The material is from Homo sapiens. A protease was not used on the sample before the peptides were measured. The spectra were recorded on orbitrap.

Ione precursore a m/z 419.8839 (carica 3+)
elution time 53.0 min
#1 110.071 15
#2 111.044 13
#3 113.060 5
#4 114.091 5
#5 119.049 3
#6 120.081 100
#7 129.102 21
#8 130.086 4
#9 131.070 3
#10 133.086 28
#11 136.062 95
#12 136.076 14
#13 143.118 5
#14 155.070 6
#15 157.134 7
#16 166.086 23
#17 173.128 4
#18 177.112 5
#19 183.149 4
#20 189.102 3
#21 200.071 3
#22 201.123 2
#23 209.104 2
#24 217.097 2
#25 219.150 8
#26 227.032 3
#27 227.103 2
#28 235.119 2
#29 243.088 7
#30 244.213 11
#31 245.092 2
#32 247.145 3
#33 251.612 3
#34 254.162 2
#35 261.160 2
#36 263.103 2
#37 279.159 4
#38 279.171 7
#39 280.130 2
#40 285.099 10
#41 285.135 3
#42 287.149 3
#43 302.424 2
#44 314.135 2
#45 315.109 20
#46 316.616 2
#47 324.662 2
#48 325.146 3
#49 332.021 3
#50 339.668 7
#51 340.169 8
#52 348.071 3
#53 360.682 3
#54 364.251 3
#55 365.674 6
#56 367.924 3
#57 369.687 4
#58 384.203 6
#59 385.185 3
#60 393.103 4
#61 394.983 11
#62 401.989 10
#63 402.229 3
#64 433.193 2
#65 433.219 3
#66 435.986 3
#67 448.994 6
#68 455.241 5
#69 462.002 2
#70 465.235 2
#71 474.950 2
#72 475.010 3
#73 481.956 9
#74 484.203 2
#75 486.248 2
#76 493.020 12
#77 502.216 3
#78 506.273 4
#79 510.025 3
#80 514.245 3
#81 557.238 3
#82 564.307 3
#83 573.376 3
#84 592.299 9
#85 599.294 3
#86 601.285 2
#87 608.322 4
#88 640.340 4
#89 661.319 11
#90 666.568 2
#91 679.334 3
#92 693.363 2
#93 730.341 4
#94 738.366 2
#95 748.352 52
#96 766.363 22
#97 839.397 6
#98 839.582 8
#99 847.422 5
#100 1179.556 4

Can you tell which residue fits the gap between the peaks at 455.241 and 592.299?
A gap of 137.058 fits histidine (H), residue mass 137.059.

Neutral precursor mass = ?
Using (m/z − 1.00728) × 3, the mass is 1256.630 Da.

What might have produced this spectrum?
1. VFHAHSSVLNF (99%)

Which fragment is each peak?
imm. F = 120.081; b7-H2O = 748.352; y1 = 166.086; b7 = 766.363; imm. H = 110.071; b6-H2O = 661.319; b5 = 592.299; b6^2+ = 340.169; a2 = 219.150; b3 = 384.203; b4 = 455.241; b8-H2O = 847.422; a5 = 564.307; b2 = 247.145; b6 = 679.334; b8^2+ = 433.219; a7 = 738.366; y2-NH3 = 263.103; int. HAHS = 433.193; y2 = 280.130